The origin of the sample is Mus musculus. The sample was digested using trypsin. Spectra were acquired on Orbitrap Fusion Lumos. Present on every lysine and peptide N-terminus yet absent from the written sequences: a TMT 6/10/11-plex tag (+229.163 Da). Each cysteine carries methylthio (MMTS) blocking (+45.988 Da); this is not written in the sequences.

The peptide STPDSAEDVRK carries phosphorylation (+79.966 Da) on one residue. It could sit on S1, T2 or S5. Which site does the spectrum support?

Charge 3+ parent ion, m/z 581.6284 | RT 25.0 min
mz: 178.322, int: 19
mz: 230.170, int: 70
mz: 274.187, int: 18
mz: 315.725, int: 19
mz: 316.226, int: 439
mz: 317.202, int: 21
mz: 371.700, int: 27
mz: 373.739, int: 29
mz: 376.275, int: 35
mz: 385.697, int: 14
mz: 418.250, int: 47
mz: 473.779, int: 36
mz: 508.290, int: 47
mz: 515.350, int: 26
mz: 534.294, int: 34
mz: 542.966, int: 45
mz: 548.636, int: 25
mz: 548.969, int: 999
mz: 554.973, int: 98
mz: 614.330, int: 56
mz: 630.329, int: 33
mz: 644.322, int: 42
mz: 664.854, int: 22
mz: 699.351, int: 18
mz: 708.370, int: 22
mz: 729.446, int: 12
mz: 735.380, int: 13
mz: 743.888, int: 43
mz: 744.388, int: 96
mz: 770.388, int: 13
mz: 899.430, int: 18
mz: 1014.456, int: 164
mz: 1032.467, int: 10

The modification is assigned to S5: STPDS(+79.97)AEDVRK. With the modification on S5 there is a fit to b2 at 418.250 and b4 at 630.329; with it on T2 there is not. With the modification on S5 there is a fit to b1 at 317.202, b2 at 418.250 and b4 at 630.329; with it on S1 there is not.

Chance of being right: 99%
Peak assignments: 230.170 tag ion, 316.226 y3 2+, 317.202 b1, 373.739 y4 2+, 376.275 y1, 418.250 b2, 473.779 y6 2+, 508.290 y7-H3PO4 2+, 515.350 y2-NH3, 548.969 parent-H3PO4 3+, 614.330 y9-H3PO4 2+, 630.329 b4, 664.854 y10-H3PO4 2+, 699.351 b5-H3PO4, 729.446 y4-NH3, 770.388 b6-H3PO4, 899.430 b7-H3PO4, 1014.456 b8-H3PO4